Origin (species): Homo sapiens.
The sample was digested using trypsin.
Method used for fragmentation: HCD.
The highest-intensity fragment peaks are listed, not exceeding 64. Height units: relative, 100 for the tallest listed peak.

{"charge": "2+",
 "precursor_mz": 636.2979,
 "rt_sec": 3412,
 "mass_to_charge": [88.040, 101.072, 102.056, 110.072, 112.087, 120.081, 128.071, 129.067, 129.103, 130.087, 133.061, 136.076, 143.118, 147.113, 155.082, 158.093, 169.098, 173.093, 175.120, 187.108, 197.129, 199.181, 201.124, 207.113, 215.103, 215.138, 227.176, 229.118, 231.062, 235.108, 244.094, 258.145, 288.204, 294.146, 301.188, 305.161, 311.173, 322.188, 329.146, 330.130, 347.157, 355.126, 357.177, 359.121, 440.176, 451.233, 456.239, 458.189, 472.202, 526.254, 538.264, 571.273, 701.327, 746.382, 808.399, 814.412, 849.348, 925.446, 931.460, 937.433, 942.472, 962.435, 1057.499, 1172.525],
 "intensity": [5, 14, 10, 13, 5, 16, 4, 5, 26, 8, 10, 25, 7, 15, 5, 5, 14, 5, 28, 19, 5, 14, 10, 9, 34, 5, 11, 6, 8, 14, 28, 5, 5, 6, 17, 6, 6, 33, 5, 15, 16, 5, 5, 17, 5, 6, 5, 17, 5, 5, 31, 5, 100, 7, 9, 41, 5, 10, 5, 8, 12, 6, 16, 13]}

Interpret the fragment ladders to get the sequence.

With m/z 636.2979 and charge 2+, the precursor has a neutral mass of 1270.581 Da.

Stepping through the y ions from the C-terminus, beginning from water plus a proton (19.018):
y1 175.120: +156.102 = R
y2 322.188: +147.068 = F
y3 451.233: +129.045 = E
y4 538.264: +87.031 = S
y5 701.327: +163.063 = Y
y6 814.412: +113.085 = L/I
y7 942.472: +128.060 = Q
y8 1057.499: +115.027 = D
y9 1172.525: +115.026 = D
Last y ion to whole peptide (MH+): 99.06 = V

Starting from a proton (1.007), the b series reads from the N-terminus:
b2 215.103: +214.096 = possibly D + V
b3 330.130: +115.027 = D
b4 458.189: +128.059 = Q
b5 571.273: +113.084 = L/I

It matches VDDQIYSEFR, which is 1270.583 Da by calculation. The ladders do not distinguish L from I.

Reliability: almost certain
Fragment annotation: D immonium at 88.040 | Q immonium at 101.072 | E immonium at 102.056 | R-NH3 immonium at 112.087 | F immonium at 120.081 | Y immonium at 136.076 | y1-NH3 at 158.093 | y1 at 175.120 | a2 at 187.108 | b2 at 215.103 | internal DD at 231.062 | internal DQ at 244.094 | y2-NH3 at 305.161 | y2 at 322.188 | b3 at 330.130 | internal DQI at 357.177 | internal DDQ at 359.121 | b4-H2O at 440.176 | y3 at 451.233 | b4 at 458.189 | internal DDQI at 472.202 | y4 at 538.264 | b5 at 571.273 | y5 at 701.327 | y6 at 814.412 | y7-NH3 at 925.446 | y7 at 942.472 | y8 at 1057.499 | y9 at 1172.525